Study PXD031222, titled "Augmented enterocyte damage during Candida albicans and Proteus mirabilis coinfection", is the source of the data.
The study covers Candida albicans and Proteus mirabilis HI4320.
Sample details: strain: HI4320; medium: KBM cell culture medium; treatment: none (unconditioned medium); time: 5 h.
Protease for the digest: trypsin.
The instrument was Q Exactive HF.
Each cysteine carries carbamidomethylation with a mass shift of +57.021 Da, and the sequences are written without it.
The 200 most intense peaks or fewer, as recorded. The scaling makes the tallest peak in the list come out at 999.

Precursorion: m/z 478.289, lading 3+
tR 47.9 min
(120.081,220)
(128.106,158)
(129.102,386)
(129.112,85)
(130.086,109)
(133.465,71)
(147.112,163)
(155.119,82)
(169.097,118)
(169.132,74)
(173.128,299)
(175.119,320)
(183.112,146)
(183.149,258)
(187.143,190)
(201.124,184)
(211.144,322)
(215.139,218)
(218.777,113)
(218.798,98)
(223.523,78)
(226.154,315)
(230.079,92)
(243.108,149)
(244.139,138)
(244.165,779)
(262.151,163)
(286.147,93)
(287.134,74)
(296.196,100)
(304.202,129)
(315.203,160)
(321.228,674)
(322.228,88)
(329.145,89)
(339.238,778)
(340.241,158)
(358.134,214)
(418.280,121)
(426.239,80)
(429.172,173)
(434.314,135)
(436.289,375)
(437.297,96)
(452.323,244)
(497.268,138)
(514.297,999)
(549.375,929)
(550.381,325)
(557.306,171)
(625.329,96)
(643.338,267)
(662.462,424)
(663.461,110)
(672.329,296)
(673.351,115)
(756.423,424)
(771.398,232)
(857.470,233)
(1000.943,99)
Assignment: KPIPLIVDNQAPK
Confidence in the match: 99%
Runners-up: n/a
Modifications: none
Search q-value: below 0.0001
Protein: Der GTPase-activating protein YihI (yihI, B4EZM0)
Peak identities: y1 (147.112), y2 (244.165), y3 (315.203), y5 (557.306), y6 (672.329), y7 (771.398), b2 (226.154), b3 (339.238), b4 (436.289), b5 (549.375), b6 (662.462), y1-H2O (129.102), y1-NH3 (130.086), b3-H2O (321.228), b4-H2O (418.280), internal AP (169.097), internal PI-CO (183.149), internal PI (211.144), internal NQ (243.108), internal VDN (329.145), internal DNQ (358.134), internal DNQA (429.172), b3-H2O 13C (322.228), b3 13C (340.241), b5 13C (550.381), b6 13C (663.461)
Probable co-eluting peptide: VTLEPLER [z=2] - y1 (175.119), b2 (201.124), y4 (514.297), y5 (643.338), y6 (756.423), y7 (857.470)